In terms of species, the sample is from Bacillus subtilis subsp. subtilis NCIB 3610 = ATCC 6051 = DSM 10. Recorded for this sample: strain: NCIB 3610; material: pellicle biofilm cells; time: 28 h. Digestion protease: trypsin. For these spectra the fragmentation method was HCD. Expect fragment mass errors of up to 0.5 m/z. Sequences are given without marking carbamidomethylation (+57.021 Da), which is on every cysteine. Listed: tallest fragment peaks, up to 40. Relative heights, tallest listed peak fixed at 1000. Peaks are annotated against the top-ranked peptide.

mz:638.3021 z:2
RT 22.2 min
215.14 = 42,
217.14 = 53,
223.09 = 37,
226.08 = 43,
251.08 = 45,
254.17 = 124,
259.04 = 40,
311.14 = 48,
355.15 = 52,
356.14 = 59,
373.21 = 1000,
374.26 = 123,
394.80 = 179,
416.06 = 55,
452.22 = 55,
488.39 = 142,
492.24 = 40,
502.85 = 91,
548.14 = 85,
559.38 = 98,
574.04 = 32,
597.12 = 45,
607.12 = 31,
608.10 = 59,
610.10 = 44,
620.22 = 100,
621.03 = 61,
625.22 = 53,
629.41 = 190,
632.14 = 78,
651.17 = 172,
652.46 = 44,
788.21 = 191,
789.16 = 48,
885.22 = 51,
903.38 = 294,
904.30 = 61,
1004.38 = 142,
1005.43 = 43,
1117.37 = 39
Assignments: 651.17 (y(5)+), 1004.38 (y(8)+ +TDH), 502.85 (y(8)++), 1117.37 (y(9)+ +L), 559.38 (y(9)++), 625.22 (b(6)+), 259.04 (y(2)-NH3+), 254.17 (b(3)-H2O+), 373.21 (y(3)+ or b(4)+), 394.80 (y(6)++ or b(7)++), 488.39 (y(4)+ or b(5)+), 788.21 (y(6)+ or b(7)+), 903.38 (y(7)+ or b(8)+), 629.41 (p-H2O++), 1005.43 (y(8)+ isotope)
Proposed sequence: GTLTDHYDPTR
Confidence: 99%
Modifications: none; Precursor error: +0.4 ppm; Matched intensity: 67%; Backbone bonds with an ion: 3 of 10; From protein: Putative membrane protease YugP (yugP, O05248); Protein positions: 62-72; Organism: Bacillus subtilis; Measured neutral mass: 1274.590 Da; Residues the ladder does not order: G1-T2, T4-H6, Y7-R11